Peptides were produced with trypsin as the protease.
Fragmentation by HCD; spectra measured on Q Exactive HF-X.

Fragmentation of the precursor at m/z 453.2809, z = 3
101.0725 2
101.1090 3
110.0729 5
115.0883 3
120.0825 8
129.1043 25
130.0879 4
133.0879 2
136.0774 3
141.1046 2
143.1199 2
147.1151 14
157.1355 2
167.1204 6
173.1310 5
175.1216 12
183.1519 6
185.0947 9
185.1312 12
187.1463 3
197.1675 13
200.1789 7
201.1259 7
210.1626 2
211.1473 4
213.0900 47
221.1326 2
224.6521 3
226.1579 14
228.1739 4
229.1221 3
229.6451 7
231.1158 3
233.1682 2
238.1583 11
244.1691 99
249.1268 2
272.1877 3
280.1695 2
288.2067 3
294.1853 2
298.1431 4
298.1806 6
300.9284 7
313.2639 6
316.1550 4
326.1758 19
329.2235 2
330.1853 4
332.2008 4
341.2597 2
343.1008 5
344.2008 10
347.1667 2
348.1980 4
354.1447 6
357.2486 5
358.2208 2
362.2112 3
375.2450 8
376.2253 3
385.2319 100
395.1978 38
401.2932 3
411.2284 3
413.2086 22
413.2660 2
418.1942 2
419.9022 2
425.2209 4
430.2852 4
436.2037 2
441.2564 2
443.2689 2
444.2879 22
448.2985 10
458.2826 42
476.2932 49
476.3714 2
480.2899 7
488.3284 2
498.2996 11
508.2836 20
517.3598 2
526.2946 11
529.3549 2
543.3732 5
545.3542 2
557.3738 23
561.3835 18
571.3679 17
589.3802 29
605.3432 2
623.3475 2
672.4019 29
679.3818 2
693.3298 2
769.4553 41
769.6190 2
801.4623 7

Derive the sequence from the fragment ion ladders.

Precursor m/z = 453.2809, charge = 3+, neutral mass = 1356.821 Da.

We read the y series from the C-terminus, starting from water plus a proton (19.018):
y1 147.1151: +128.0973 = K
y2 244.1691: +97.0540 = P
y4 444.2879: +200.1188 = a gap (could be L/I + S, or T + V, in either order)
y5 557.3738: +113.0859 = L/I
y6 672.4019: +115.0281 = D
y7 769.4553: +97.0534 = P
From the final y ion to the full peptide (MH+): 588.37 = a stretch of undetermined residues

b ladder from the N-terminus, baseline proton = 1.007:
b2 228.1739: +227.1666 = a gap (could be K + V, in either order)
b3 375.2450: +147.0711 = F
b4 476.2932: +101.0482 = T
b5 589.3802: +113.0870 = L/I
b7 801.4623: +212.0821 = a gap (could be D + P, in either order)

Partial sequence: [227.1666 Da]FTLPDL[200.1188 Da]PK. Any L could be I.

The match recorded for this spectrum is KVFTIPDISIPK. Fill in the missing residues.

Gap 227.1666 -> KV (227.163)
Gap 200.1188 -> SI (200.116)
Whole peptide: calculated 1356.802 Da, measured 1356.821.

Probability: 99%
Ion assignments:
y1: 147.1151
y2: 244.1691
y4: 444.2879
y5: 557.3738
y6: 672.4019
y7: 769.4553
y7(2+): 385.2319
b2: 228.1739
b3: 375.2450
b4: 476.2932
b5: 589.3802
b7: 801.4623
y1-H2O: 129.1043
y1-NH3: 130.0879
y2-H2O: 226.1579
y7-H2O(2+): 376.2253
b2-H2O: 210.1626
b2-NH3: 211.1473
b3-NH3: 358.2208
b4-H2O: 458.2826
b4-H2O(2+): 229.6451
b5-H2O: 571.3679
a1: 101.1090
a2: 200.1789
a4: 448.2985
a5: 561.3835
int. IS-CO: 173.1310
int. PD-CO: 185.0947
int. IS: 201.1259
int. PD: 213.0900
int. FT-CO: 221.1326
int. DI: 229.1221
int. FT-H2O: 231.1158
int. FT: 249.1268
int. SIP-H2O: 280.1695
int. DIS-H2O: 298.1431
int. SIP: 298.1806
int. DIS: 316.1550
int. IPD: 326.1758
int. VFT-H2O: 330.1853
int. FTI-H2O: 344.2008
int. VFT: 348.1980
int. FTI: 362.2112
int. PDIS: 413.2086
int. PDISI: 526.2946
int. PDISIP: 623.3475
imm(F): 120.0825